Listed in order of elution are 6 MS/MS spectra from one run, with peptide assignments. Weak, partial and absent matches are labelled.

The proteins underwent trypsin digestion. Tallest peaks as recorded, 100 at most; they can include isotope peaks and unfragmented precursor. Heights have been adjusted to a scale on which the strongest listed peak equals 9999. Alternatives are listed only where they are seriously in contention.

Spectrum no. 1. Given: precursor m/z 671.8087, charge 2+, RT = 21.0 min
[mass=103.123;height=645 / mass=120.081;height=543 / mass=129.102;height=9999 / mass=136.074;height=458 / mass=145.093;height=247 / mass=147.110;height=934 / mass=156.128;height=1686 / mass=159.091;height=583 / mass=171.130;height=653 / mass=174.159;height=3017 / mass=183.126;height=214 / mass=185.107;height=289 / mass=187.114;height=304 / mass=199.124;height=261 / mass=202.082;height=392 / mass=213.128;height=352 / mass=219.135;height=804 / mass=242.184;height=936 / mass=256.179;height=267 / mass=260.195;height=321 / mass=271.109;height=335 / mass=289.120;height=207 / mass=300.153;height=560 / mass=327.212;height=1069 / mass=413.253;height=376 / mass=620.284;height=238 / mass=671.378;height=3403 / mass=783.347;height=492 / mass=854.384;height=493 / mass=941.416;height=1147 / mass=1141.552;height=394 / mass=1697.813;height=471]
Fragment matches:
- imm(Y), 136.074
- b2, 202.082
- b3-18, 271.109
- y5, 620.284
- y6, 783.347
- b8, 854.384
- y8, 941.416
Candidates:
- SNSLSAYMEANR: highly likely, 90%
Mods: none | Precursor error: +3.4 ppm | Neutral mass: 1341.603 Da

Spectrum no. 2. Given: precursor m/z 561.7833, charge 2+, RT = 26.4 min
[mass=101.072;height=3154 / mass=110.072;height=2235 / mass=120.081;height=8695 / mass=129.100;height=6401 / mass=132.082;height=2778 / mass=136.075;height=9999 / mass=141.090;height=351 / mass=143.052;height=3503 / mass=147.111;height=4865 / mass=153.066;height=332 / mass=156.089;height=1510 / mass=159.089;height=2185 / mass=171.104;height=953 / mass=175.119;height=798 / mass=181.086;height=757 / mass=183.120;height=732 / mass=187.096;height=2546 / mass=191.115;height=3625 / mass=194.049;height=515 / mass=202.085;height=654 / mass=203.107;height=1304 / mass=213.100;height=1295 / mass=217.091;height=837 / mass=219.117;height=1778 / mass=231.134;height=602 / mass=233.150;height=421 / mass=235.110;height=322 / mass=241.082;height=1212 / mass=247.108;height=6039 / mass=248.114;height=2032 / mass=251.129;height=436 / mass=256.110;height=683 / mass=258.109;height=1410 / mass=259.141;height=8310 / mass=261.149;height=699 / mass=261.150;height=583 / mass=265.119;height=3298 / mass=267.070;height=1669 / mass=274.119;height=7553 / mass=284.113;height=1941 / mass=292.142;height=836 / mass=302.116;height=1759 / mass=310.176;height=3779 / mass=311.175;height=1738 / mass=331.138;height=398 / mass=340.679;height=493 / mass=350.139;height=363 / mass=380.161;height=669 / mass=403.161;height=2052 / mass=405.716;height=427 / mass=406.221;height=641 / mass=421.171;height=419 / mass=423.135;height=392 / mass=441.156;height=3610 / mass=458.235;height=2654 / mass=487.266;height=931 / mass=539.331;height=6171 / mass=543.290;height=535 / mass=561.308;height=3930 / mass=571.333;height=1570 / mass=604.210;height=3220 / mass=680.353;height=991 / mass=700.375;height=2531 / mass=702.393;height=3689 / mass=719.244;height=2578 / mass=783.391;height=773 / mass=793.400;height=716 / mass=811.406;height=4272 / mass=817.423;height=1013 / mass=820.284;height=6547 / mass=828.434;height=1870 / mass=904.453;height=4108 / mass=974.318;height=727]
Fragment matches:
- imm(F), 120.081
- imm(Y), 136.075
- y1, 175.119
- a2, 191.115
- b2, 219.117
- b4-18, 403.161
- b4, 421.171
- y5, 539.331
- y6, 702.393
- y7, 817.423
- y8, 904.453
Candidates:
- AFSDYPPLGR: almost certain, 99%
Mods: none | Precursor error: +1.3 ppm | Neutral mass: 1121.552 Da

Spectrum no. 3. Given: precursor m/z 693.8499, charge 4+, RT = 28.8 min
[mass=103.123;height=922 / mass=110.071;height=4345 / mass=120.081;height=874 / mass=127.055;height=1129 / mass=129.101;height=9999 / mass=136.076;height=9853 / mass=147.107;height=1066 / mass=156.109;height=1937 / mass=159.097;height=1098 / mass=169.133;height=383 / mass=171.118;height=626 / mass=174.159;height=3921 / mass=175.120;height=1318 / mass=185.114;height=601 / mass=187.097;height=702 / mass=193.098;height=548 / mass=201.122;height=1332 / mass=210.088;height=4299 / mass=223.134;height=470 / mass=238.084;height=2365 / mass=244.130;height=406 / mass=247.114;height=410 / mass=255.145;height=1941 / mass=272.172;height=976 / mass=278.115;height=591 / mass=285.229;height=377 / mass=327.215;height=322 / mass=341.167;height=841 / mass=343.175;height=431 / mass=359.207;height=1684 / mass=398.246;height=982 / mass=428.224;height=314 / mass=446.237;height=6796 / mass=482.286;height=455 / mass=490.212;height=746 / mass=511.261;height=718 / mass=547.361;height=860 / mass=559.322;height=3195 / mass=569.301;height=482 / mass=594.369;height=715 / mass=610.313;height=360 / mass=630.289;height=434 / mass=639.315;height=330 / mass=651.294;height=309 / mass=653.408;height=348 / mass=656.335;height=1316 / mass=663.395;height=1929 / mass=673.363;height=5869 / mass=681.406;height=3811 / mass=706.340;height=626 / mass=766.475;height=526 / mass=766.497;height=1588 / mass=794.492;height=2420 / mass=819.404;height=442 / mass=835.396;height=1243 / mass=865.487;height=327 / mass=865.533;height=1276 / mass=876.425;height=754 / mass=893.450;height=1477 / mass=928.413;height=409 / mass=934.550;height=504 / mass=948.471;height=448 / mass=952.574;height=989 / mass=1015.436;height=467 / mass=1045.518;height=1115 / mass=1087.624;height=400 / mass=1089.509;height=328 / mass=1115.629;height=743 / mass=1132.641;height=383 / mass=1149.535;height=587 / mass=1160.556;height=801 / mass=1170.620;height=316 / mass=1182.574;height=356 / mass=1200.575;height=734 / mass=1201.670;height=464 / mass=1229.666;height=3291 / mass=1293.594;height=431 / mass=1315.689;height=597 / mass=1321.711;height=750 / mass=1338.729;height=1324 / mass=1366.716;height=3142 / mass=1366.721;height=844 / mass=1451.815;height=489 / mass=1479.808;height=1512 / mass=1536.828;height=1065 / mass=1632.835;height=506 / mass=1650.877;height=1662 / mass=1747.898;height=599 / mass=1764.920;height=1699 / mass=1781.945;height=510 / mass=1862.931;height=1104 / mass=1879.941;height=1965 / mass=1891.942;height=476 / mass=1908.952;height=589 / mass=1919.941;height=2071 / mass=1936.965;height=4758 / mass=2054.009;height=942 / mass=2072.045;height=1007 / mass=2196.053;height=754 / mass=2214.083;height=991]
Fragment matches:
- imm(H), 110.071
- imm(Y), 136.076
- y1, 175.120
- int(SI), 201.122
- y2-17, 255.145
- y2, 272.172
- int(YN), 278.115
- int(GIR), 327.215
- y3, 359.207
- b4, 398.246
- y4-18, 428.224
- y4, 446.237
- y5, 559.322
- b6, 594.369
- a7, 653.408
- y6-17, 656.335
- b7-18, 663.395
- y6, 673.363
- b7, 681.406
- a8, 766.497
- b8, 794.492
- y7-17, 819.404
- b9, 865.533
- y8-17, 876.425
- y8, 893.450
- b10-18, 934.550
- b10, 952.574
- a11, 1087.624
- b11, 1115.629
- a12, 1201.670
- b12, 1229.666
- y12, 1293.594
- a13, 1338.729
- b13, 1366.721
- a14, 1451.815
- b14, 1479.808
- b15, 1536.828
- b16, 1650.877
- b17-17, 1747.898
- b17, 1764.920
- b18-17, 1862.931
- b18, 1879.941
- b19-17, 1919.941
- b19, 1936.965
- b21-18, 2196.053
- b21, 2214.083
Candidates:
- AGIRPVSIASYNHLGNNDGYNLSSPR: almost certain, 99%
Mods: none | Precursor error: -1.2 ppm | Neutral mass: 2771.370 Da

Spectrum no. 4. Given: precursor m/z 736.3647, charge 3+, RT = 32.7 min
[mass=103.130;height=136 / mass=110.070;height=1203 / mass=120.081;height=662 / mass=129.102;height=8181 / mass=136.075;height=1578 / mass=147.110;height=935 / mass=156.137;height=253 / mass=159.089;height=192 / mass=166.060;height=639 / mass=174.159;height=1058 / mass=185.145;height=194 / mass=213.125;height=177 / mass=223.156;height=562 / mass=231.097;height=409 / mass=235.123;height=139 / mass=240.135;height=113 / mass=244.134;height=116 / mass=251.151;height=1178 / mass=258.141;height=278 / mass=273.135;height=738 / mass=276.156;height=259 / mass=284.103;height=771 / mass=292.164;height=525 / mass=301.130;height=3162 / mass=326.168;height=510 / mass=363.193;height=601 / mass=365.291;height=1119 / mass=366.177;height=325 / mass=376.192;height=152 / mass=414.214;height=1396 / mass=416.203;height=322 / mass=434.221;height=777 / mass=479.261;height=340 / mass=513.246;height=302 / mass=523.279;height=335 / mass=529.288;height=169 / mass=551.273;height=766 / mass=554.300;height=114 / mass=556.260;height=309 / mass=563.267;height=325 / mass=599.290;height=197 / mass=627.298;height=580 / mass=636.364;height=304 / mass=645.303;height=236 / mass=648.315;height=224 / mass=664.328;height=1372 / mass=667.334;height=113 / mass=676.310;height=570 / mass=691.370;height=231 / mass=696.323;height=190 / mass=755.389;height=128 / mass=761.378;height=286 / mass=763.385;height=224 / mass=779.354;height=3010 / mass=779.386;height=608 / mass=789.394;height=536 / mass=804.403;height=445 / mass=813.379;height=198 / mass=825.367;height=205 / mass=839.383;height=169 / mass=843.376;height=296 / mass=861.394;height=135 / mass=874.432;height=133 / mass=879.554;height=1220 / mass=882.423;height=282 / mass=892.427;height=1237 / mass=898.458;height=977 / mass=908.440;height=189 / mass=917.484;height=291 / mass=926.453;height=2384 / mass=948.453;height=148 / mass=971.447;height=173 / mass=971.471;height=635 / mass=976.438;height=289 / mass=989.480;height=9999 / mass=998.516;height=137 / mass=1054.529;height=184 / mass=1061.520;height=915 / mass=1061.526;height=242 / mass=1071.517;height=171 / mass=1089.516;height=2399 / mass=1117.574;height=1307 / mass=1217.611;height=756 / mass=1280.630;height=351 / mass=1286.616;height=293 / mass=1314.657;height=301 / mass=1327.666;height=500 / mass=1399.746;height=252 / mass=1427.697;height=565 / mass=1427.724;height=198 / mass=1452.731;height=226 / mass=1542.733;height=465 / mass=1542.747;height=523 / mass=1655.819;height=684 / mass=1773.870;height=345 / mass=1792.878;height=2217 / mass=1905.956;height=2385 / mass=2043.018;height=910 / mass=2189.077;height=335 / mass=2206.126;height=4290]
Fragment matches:
- imm(H), 110.070
- imm(F), 120.081
- y1-18, 129.102
- imm(Y), 136.075
- int(HL-28), 223.156
- int(TE), 231.097
- int(HL), 251.151
- a2, 273.135
- y2, 276.156
- int(YK), 292.164
- b2, 301.130
- int(PID), 326.168
- int(HID), 366.177
- b3, 414.214
- y4, 434.221
- int(LHID), 479.261
- int(HIDF), 513.246
- a4, 523.279
- b4, 551.273
- int(PIDTE), 556.260
- y5, 563.267
- int(PIDTEA), 627.298
- b6-18, 761.378
- b12-17(2+), 763.385
- b6, 779.386
- y8, 892.427
- a7, 898.458
- b7-18, 908.440
- b7, 926.453
- y9-18, 971.471
- y9, 989.480
- a8, 1061.520
- b8, 1089.516
- y10, 1117.574
- b9, 1217.611
- y11, 1280.630
- b10, 1314.657
- y12, 1427.697
- y13, 1542.733
- y14, 1655.819
- y15, 1792.878
- y16, 1905.956
- y17, 2043.018
Candidates:
- YHLHIDFYKPIDTEASEK with an M+1 precursor: almost certain, 99%
Mods: none | Neutral mass: 2206.072 Da (M+1 peak)

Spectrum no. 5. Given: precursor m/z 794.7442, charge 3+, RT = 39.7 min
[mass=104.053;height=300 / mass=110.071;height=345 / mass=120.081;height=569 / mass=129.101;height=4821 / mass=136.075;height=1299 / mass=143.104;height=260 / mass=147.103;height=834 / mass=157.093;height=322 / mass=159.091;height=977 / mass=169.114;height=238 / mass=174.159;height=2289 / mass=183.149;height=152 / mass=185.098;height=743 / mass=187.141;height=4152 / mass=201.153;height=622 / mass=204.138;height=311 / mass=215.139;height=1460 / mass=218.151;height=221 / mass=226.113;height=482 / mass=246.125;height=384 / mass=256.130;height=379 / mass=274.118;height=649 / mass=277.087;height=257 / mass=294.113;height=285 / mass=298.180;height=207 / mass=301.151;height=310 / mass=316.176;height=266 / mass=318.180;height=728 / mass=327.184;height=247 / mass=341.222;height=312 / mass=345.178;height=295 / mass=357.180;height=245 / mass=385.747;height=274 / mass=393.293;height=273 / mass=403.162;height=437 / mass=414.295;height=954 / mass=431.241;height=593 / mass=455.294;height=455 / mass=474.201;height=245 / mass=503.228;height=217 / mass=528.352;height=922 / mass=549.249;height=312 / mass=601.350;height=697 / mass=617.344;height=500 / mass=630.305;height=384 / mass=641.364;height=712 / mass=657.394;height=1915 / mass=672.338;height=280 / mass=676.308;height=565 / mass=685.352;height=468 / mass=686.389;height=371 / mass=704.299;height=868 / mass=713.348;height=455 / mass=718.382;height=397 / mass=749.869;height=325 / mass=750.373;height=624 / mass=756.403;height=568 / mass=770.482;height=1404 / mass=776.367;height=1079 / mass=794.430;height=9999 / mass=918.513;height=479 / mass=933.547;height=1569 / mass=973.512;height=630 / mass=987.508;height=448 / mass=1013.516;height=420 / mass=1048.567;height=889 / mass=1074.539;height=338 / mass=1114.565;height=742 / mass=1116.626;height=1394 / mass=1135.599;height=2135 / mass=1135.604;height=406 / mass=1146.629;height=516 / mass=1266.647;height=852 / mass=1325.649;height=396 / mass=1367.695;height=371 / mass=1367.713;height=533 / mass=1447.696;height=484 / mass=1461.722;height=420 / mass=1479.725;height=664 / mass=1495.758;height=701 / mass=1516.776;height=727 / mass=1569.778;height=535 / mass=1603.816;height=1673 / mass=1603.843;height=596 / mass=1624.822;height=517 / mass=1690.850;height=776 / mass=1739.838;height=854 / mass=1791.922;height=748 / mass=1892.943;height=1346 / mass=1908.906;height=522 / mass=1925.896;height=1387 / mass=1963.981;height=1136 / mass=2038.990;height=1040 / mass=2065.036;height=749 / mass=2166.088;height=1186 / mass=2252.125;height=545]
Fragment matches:
- imm(F), 120.081
- imm(W), 159.091
- y2, 204.138
- b2, 215.139
- b3-18, 298.180
- y3-17, 301.151
- y3, 318.180
- int(DQL), 357.180
- y5, 617.344
- y8, 973.512
- y19-18(2+), 1074.539
- y13, 1603.816
- y14, 1690.850
- y16, 1892.943
- y17, 1963.981
- y18, 2065.036
- y19, 2166.088
Candidates:
- TLTTATTSPEFEKDQLWLNGK with an M+2 precursor: almost certain, 99%
Mods: none | Neutral mass: 2381.211 Da (M+2 peak)

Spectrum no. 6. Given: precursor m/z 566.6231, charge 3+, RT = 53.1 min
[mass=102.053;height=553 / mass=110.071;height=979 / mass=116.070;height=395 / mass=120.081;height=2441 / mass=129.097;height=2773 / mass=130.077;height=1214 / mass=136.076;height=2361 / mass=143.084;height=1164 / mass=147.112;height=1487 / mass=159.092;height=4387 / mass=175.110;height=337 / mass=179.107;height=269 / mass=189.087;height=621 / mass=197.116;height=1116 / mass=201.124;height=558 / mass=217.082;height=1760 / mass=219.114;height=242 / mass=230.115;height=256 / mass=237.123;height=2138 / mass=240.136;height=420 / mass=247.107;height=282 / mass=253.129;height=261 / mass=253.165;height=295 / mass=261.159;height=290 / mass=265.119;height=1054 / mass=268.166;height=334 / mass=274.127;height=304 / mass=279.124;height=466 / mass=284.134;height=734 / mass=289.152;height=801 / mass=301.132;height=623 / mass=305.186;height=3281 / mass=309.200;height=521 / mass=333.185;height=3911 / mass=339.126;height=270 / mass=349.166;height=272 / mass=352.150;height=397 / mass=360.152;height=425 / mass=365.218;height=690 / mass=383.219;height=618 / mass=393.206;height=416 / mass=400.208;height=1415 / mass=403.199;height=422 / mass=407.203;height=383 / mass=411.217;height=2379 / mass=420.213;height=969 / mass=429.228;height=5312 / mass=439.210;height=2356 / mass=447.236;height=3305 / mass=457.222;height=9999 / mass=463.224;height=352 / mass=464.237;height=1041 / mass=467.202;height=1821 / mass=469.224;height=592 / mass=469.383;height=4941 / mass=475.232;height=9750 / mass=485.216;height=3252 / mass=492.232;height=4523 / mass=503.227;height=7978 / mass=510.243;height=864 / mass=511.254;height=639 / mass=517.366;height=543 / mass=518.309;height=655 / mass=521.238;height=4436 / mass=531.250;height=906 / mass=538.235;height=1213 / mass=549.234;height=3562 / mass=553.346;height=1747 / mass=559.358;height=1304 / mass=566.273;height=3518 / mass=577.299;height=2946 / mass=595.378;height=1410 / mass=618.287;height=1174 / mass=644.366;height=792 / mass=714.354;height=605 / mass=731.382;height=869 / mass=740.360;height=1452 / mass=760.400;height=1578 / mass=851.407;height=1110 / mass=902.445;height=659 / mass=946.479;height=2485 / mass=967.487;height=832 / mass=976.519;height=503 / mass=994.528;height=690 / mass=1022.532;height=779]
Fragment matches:
- imm(F), 120.081
- imm(Y), 136.076
- y1, 147.112
- y2-17, 201.124
- y5(2+), 289.152
- y3, 365.218
- y4-17, 463.224
- y5, 577.299
- b6, 618.287
- b7-17, 714.354
- b7, 731.382
- y6, 740.360
- y8, 967.487
Candidates:
- TNLAM[Oxidation]ALVQYPDFAK: about even, 45%
Neutral mass: 1696.847 Da